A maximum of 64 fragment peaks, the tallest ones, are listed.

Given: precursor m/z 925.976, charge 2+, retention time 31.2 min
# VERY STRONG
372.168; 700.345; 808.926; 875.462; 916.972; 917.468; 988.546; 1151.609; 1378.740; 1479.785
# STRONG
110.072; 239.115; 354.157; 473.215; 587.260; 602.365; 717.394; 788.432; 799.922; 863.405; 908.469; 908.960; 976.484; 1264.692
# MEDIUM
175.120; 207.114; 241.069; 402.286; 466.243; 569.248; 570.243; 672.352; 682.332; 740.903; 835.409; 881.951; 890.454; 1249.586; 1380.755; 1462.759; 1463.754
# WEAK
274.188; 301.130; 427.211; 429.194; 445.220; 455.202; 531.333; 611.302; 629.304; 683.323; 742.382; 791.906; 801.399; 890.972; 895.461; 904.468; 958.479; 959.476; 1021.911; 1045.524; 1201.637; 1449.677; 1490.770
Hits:
1. AYHTNLYLSADAEKVR (very strong, 99%)
Calculated mass: 1849.9323 Da
Bonds covered: 15 of 15
Taxon: Homo sapiens
Measured neutral mass: 1849.937 Da
Stretches of unproven order: none
What each peak is: 175.120: y1 | 274.188: y2 | 402.286: y3 | 531.333: y4 | 602.365: y5 | 717.394: y6 | 788.432: y7 | 875.462: y8 | 988.546: y9 | 1151.609: y10 | 1264.692: y11 | 1378.740: y12 | 1479.785: y13 | 808.926: y14²⁺ | 890.454: y15²⁺ | 372.168: b3 | 473.215: b4 | 587.260: b5 | 700.345: b6 | 863.405: b7 | 976.484: b8 | 1249.586: b11 | 1449.677: b13 | 1462.759: y13-NH3 | 799.922: y14-H2O²⁺ | 881.951: y15-NH3²⁺ | 354.157: b3-H2O | 455.202: b4-H2O | 569.248: b5-H2O | 682.332: b6-H2O | 683.323: b6-NH3 | 958.479: b8-H2O | 959.476: b8-NH3 | 1045.524: b9-H2O | 207.114: a2 | 445.220: a4 | 672.352: a6 | 835.409: a7 | 916.972: precursor-H2O²⁺ | 917.468: precursor-NH3²⁺ | 239.115: internal HT | 301.130: internal YH | 466.243: internal HTNL | 110.072: imm H | 1463.754: y13-NH3+i

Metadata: Taxon: Homo sapiens. Proteins were cut into peptides with trypsin. Note that fragmentation was by HCD.